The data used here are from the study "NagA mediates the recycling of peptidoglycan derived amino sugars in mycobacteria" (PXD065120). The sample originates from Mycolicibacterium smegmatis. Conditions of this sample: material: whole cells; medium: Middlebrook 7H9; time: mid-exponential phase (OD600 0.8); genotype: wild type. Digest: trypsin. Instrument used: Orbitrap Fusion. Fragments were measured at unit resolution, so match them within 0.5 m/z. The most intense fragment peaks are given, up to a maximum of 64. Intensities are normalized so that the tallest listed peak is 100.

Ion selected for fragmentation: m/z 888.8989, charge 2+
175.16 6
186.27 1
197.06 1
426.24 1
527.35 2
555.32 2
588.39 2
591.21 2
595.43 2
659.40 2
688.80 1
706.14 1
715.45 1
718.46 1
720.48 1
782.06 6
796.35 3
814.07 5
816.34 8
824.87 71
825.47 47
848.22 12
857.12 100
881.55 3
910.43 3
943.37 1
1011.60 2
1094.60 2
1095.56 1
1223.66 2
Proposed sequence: GRM[Oxidation]EEM[Oxidation]TNHAAGWVR (90%)
Modified residues: oxidation on M3 and oxidation on M6
Elemental formula: C72H113N25O24S2
Calculated mass: 1775.7832 Da
Error: +0.0 ppm
Share of listed intensity explained: 5%
Bonds covered: 5 of 14
Protein: Large ribosomal subunit assembly factor BipA (typA, I7G6X1)
Protein positions: 450-464
Protein's organism: Mycolicibacterium smegmatis
Neutral mass: 1775.783 Da
Annotated peaks: y1+ 175.16; y5+ 588.39; y6+ 659.40; y7+ 796.35; y8+ 910.43